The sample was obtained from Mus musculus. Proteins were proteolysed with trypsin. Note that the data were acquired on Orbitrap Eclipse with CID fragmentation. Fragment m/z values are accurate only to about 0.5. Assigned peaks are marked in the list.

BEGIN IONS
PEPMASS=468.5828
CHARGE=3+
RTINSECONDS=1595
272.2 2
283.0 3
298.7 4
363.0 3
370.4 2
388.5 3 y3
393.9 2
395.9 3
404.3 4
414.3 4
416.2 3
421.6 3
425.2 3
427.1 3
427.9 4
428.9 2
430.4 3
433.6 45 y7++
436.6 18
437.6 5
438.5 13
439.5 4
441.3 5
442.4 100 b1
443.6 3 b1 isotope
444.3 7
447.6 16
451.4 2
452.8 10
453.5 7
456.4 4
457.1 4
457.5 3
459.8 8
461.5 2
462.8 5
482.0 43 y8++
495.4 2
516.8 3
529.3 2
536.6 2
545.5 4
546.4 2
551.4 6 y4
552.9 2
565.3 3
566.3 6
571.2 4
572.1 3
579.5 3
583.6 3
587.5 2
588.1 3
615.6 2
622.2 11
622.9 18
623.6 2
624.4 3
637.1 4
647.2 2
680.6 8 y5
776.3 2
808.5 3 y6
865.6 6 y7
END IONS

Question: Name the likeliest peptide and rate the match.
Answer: (tmtpro)-HPGQEYNVR - firm